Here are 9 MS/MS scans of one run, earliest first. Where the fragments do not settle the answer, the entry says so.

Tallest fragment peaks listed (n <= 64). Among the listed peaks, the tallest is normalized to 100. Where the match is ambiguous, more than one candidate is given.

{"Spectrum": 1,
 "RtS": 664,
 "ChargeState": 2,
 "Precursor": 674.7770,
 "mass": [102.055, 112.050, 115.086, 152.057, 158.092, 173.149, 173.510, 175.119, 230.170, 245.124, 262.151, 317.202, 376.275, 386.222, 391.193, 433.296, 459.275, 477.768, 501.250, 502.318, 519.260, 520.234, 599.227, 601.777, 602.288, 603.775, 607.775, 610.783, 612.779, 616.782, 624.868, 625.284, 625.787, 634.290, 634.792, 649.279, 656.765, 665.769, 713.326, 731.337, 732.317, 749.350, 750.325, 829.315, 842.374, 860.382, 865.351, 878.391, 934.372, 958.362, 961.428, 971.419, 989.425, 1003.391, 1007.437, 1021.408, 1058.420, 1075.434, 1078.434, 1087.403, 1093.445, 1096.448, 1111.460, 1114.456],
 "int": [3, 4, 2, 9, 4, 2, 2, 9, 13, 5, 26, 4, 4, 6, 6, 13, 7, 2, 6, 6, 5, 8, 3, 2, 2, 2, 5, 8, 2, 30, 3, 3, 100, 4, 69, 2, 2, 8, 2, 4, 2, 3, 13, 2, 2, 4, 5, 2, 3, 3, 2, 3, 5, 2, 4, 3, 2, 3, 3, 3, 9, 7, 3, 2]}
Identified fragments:
mz,ion
102.055,imm(E)
158.092,y1-NH3
175.119,y1
230.170,cleaved tag
245.124,y2-NH3
262.151,y2
317.202,b1
386.222,b2-H3PO4
391.193,y3
501.250,b3-H3PO4
520.234,y4
599.227,b3
625.787,parent-H3PO4++
649.279,y5
665.769,parent-H2O++
731.337,b5-H3PO4
732.317,y6-H2O
750.325,y6
829.315,b5
860.382,b6-H3PO4
865.351,y7
934.372,y8-H3PO4
958.362,b6
989.425,b7-H3PO4
1087.403,b7
Interpretation: [TMT6plex]-SS[Phospho]DTEEESR
ID confidence: confident, 98%
PTMs: a TMT 6/10/11-plex tag on the N-terminus and phosphorylation on S2
Monoisotopic mass: 1347.5394 Da
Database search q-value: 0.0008

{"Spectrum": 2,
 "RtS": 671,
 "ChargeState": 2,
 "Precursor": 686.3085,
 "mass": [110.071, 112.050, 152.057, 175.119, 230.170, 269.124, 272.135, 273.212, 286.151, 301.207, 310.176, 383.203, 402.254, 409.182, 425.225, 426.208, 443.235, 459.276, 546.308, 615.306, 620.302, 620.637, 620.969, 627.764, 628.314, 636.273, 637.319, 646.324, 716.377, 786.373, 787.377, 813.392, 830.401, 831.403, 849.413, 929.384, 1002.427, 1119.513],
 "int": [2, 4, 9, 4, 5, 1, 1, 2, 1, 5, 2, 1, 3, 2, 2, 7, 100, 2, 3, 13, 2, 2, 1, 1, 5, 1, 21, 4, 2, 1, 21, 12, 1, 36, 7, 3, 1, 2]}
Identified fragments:
mz,ion
175.119,y1
230.170,cleaved tag
269.124,int PGN
272.135,y2-NH3
273.212,a1
301.207,b1
402.254,b2
425.225,y4-H2O
426.208,y4-NH3
443.235,y4
459.276,b3
546.308,b4
637.319,parent-H3PO4++
716.377,b6-H3PO4
831.403,b7-H3PO4
929.384,b7
Interpretation: [TMT6plex]-ATGSTS[Phospho]DPGNR
ID confidence: leaning, 70%
Also possible: [TMT6plex]-ATGST[Phospho]SDPGNR (doubtful, 25%)

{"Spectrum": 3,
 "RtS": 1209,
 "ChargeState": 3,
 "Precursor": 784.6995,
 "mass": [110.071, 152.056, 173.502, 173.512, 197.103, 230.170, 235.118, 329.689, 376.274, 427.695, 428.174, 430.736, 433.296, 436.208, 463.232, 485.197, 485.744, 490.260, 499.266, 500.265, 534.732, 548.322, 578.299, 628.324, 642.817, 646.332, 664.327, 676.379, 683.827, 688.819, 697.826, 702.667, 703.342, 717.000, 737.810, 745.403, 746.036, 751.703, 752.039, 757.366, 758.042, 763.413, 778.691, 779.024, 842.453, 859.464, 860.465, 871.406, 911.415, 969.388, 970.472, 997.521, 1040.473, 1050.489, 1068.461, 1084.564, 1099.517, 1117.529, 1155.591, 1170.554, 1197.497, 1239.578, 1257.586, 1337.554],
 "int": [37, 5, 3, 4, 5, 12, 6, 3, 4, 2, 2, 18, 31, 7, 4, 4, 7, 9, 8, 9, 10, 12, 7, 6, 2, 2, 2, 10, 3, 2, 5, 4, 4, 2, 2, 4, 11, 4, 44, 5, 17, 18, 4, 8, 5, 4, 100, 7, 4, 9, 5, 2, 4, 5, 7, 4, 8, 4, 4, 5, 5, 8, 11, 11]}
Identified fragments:
mz,ion
110.071,imm(H)
230.170,cleaved tag
235.118,int HP
329.689,y4-H2O++
376.274,y1
428.174,int PSQD
430.736,y6++
433.296,y2
485.197,int PSQDG
490.260,y7-H2O++
499.266,y7++
500.265,b3-H3PO4
548.322,y3
578.299,y9++
628.324,b4-H3PO4
642.817,y10++
676.379,y4
697.826,b11-H3PO4++
737.810,b11-H2O++
745.403,y5-H2O
752.039,parent-H3PO4+++
757.366,b5-H3PO4
763.413,y5
778.691,parent-H2O+++
779.024,parent-NH3+++
842.453,y6-H2O
860.465,y6
871.406,b6-H3PO4
911.415,b15-H3PO4++
969.388,b6
970.472,b7-H3PO4
997.521,y7
1068.461,b7
1084.564,y8
1099.517,b8-H3PO4
1155.591,y9
1170.554,b9-H3PO4
1197.497,b8
1257.586,b10-H3PO4
1337.554,b10-H2O
Interpretation: [TMT6plex]-S[Phospho]NSQENVEASHPSQDGK[TMT6plex]
ID confidence: leaning, 80%
Also possible: [TMT6plex]-SNS[Phospho]QENVEASHPSQDGK[TMT6plex] (doubtful, 20%)

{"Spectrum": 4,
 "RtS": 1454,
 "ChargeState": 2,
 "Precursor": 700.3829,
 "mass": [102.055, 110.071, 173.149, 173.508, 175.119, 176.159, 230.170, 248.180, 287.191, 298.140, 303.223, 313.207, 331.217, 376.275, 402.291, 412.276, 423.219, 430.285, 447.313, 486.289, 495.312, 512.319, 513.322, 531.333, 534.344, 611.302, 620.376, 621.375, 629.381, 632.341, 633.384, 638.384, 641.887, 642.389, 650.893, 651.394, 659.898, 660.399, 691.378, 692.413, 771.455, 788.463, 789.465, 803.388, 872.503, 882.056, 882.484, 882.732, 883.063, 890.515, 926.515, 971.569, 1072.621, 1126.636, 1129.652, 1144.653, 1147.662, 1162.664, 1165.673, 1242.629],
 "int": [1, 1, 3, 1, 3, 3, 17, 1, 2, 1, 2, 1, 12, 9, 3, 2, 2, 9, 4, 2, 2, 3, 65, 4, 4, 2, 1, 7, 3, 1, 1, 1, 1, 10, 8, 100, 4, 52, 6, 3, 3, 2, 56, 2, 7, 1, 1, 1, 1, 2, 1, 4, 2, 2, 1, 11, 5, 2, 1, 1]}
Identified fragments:
mz,ion
230.170,cleaved tag
303.223,a1
331.217,b1
376.275,y1
402.291,a2
412.276,b2-H2O
430.285,b2
447.313,y2
486.289,y8-H3PO4++
513.322,b3-H3PO4
534.344,y3
611.302,b3
621.375,y4
651.394,parent-H3PO4++
691.378,parent-H2O++
692.413,y5
771.455,y6-H2O
789.465,y6
872.503,y7-H3PO4
926.515,b8-H3PO4
971.569,y8-H3PO4
Interpretation: [TMT6plex]-TVT[Phospho]PASSAK[TMT6plex]
ID confidence: confident, 99%
PTMs: a TMT 6/10/11-plex tag on the N-terminus, phosphorylation on T3 and a TMT 6/10/11-plex tag on K9
Monoisotopic mass: 1398.7525 Da
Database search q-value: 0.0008

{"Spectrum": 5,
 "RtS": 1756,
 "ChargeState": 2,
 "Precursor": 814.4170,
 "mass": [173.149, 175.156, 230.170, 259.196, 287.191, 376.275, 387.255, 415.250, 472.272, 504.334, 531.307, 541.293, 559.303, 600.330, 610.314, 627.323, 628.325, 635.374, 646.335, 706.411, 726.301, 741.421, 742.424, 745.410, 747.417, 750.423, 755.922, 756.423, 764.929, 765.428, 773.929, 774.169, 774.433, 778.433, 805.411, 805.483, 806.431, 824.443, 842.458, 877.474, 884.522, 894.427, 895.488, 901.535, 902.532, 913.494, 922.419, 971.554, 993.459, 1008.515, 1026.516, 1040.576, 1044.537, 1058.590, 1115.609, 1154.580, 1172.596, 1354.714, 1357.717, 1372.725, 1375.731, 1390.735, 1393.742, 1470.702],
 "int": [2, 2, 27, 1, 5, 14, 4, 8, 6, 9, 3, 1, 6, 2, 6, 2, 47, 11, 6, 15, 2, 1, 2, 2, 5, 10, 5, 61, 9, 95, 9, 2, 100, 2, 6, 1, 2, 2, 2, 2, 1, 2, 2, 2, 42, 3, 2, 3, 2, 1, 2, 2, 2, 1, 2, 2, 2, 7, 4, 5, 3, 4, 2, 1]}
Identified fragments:
mz,ion
230.170,cleaved tag
259.196,a1
287.191,b1
376.275,y1
387.255,a2
415.250,b2
472.272,b3
504.334,y2
531.307,a4
541.293,b4-H2O
559.303,b4
628.325,b5-H3PO4
635.374,y3
706.411,y4
726.301,b5
765.428,parent-H3PO4++
805.411,parent-H2O++
805.483,y5
824.443,b7-H3PO4
894.427,a7
895.488,b8-H3PO4
902.532,y6
922.419,b7
971.554,y7-H3PO4
993.459,b8
1026.516,b9-H3PO4
1058.590,y8-H3PO4
1115.609,y9-H3PO4
1154.580,b10-H3PO4
Interpretation: [TMT6plex]-GQGSS[Phospho]PVAMQK[TMT6plex]
ID confidence: confident, 99%
PTMs: a TMT 6/10/11-plex tag on the N-terminus, phosphorylation on S5 and a TMT 6/10/11-plex tag on K11
Monoisotopic mass: 1626.8206 Da
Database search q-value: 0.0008

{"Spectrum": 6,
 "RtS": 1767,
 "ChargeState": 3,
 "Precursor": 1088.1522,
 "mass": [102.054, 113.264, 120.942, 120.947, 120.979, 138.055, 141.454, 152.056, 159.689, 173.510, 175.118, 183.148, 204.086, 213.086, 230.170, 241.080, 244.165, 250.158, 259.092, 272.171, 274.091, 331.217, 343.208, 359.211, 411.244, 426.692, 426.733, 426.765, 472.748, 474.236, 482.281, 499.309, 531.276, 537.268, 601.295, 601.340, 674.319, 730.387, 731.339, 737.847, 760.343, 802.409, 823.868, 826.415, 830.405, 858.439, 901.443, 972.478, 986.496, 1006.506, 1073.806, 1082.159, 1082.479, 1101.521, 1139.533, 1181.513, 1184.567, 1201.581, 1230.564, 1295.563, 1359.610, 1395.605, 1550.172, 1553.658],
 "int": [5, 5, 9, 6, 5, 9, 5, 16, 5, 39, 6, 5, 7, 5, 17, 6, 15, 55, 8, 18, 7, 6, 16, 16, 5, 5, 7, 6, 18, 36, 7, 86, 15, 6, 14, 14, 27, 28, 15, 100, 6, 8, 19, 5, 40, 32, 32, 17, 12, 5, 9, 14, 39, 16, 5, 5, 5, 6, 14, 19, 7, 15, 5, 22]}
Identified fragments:
mz,ion
102.054,imm(E)
175.118,y1
230.170,cleaved tag
241.080,int EE-H2O
250.158,y4++
259.092,int EE
272.171,y2
331.217,a1
359.211,b1
411.244,y3-NH3
472.748,y9++
474.236,b2
482.281,y4-NH3
499.309,y4
537.268,y10++
601.295,y11++
674.319,b4
731.339,b5
737.847,y14++
802.409,a6
823.868,y16++
826.415,y8-NH3
830.405,b6
901.443,b7
972.478,b8
1082.479,parent-NH3+++
1101.521,b9
1181.513,y22++
1184.567,y11-NH3
1201.581,y11
1230.564,b10
1359.610,b11
Interpretation: [TMT6plex]-EDAEGVAAEEEQEGDSGEQETGATDARPR
ID confidence: confident, 99%
PTMs: a TMT 6/10/11-plex tag on the N-terminus
Monoisotopic mass: 3261.4344 Da
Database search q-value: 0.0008

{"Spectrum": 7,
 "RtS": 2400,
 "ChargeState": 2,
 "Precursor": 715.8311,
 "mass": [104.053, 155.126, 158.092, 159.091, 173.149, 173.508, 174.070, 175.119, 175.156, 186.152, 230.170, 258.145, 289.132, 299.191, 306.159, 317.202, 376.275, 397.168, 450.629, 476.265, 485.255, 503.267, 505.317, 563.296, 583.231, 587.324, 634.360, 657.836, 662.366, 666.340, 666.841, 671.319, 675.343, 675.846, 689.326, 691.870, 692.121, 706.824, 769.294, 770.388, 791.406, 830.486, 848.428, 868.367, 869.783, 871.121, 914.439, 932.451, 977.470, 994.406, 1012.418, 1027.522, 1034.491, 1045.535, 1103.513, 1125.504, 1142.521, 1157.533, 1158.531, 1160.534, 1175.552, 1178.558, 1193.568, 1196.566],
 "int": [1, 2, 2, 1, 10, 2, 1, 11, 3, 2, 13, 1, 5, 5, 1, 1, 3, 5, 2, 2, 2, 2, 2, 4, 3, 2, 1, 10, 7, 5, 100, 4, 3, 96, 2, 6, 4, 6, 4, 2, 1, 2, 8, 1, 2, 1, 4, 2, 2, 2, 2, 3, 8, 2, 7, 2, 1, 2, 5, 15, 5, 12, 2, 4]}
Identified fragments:
mz,ion
104.053,imm(M)
158.092,y1-NH3
175.119,y1
230.170,cleaved tag
258.145,int SGL
289.132,y2-NH3
306.159,y2
397.168,b1
476.265,y4
485.255,b3-H3PO4
563.296,y5
583.231,b3
662.366,y6
666.841,parent-H3PO4++
671.319,b5-H3PO4
706.824,parent-H2O++
769.294,b5
770.388,b6-H3PO4
791.406,y7
848.428,y8
868.367,b6
914.439,b8-H3PO4
977.470,y9
994.406,b8-H2O
1012.418,b8
1027.522,b9-H3PO4
1034.491,y10
1125.504,b9
Interpretation: [TMT6plex]-S[Phospho]GEGEVSGLMR
ID confidence: confident, 99%
PTMs: a TMT 6/10/11-plex tag on the N-terminus and phosphorylation on S1
Monoisotopic mass: 1429.6475 Da
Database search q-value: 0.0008

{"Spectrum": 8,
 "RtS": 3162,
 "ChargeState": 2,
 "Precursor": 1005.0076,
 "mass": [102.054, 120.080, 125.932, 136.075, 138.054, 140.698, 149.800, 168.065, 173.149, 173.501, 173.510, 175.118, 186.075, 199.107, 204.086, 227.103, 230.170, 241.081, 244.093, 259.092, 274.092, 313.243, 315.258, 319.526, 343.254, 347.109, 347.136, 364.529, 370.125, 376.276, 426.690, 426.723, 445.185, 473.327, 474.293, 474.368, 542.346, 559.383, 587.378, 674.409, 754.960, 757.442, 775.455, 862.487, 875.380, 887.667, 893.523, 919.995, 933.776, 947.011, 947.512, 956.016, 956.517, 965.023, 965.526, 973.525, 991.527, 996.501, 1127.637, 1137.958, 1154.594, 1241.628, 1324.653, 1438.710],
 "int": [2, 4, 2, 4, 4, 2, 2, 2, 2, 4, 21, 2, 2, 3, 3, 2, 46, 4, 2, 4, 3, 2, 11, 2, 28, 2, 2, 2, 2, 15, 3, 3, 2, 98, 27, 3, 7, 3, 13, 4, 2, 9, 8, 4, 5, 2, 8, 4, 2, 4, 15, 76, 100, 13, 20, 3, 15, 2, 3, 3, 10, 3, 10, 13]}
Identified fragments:
mz,ion
102.054,imm(E)
136.075,imm(Y)
230.170,cleaved tag
315.258,a1
343.254,b1
376.276,y1
473.327,y2
474.293,b2
542.346,y3-H3PO4
559.383,a3
587.378,b3
674.409,b4
757.442,b5-H2O
775.455,b5
862.487,b6
956.016,parent-H3PO4++
956.517,parent-H3PO4++ isotope
973.525,b7-H2O
991.527,b7
996.501,parent-NH3++
1154.594,b8
1241.628,b9
1324.653,y10-H3PO4
1438.710,b11-H3PO4
Interpretation: [TMT6plex]-LMLSTSEYSQS[Phospho]PK[TMT6plex]
ID confidence: confident, 99%
PTMs: a TMT 6/10/11-plex tag on the N-terminus, phosphorylation on S11 and a TMT 6/10/11-plex tag on K13
Monoisotopic mass: 2007.9994 Da
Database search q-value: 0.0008

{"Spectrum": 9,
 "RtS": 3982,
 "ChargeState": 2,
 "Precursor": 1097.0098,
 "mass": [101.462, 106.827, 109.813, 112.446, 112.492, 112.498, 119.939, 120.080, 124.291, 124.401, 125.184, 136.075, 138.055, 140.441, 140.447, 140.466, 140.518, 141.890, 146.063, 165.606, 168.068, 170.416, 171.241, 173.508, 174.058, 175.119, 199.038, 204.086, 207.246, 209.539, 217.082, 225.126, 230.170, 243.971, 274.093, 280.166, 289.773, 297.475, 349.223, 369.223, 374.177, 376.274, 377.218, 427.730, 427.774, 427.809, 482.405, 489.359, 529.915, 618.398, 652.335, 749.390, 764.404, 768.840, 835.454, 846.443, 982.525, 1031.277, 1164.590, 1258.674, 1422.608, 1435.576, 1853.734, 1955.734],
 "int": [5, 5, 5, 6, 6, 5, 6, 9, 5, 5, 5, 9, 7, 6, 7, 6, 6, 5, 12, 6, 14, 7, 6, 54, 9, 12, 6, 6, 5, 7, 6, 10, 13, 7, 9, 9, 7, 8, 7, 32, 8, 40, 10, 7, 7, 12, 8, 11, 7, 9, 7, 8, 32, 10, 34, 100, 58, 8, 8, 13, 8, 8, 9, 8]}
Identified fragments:
mz,ion
146.063,a1
174.058,b1
175.119,y1
369.223,y3
652.335,y6
749.390,y7
764.404,y14++
846.443,y8
Interpretation: [Acetyl]-MDPLS[Phospho]PPLC[Carbamidomethyl]TLPPGPEPPR
ID confidence: fairly confident, 90%
PTMs: acetylation on the N-terminus, phosphorylation on S5 and carbamidomethylation on C9
Monoisotopic mass: 2192.0047 Da
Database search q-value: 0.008

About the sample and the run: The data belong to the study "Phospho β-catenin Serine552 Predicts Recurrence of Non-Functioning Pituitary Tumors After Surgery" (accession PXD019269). Organism of origin: Homo sapiens. The peptides come from proteins digested with trypsin. Which instrument and fragmentation? LTQ Orbitrap and HCD.